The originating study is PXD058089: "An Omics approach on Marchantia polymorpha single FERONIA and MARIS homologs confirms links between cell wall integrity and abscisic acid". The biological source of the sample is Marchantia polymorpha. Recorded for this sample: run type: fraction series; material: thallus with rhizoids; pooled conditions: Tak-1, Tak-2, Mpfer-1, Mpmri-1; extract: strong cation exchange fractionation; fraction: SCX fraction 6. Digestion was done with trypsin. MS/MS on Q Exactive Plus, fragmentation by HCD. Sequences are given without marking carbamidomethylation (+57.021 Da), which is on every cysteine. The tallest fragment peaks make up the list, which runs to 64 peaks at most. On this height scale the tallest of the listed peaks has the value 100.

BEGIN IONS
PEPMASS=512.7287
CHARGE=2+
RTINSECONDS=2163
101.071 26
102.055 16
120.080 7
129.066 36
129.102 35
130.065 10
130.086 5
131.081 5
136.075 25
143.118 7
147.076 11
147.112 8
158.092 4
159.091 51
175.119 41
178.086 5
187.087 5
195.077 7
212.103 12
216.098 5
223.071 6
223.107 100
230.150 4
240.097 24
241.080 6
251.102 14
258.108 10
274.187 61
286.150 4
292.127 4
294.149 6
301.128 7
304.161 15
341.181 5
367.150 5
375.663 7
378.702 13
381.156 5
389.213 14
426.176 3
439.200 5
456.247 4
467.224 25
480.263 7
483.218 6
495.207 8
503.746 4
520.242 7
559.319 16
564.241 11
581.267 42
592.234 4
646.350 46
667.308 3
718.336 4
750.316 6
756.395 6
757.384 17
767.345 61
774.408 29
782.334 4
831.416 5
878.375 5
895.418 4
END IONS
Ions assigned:
101.071	imm Q
102.055	a1
136.075	imm Y
158.092	y1-NH3
159.091	imm W
175.119	y1
240.097	b2-H2O
241.080	b2-NH3
258.108	b2
286.150	y2-H2O
304.161	y2
375.663	y5-NH3^2+
426.176	b3-H2O
439.200	y6-H2O^2+
467.224	y3
564.241	y4-NH3
581.267	y4
750.316	y5-NH3
767.345	y5
878.375	y6-NH3
Proposed sequence: EQWNYER (firm)
PTMs: none
Chemical formula: C45H61N13O15
Share of listed intensity explained: 40%
Cleavages seen: 5 of 6
Residues whose order the peaks leave open: E1-Q2
Apparently also in the isolation window: SYQSGIDVR/2 at m/z 512.76, with b2 251.102, y2 274.187, y3 389.213, y5 559.319, y6 646.350, y7 774.408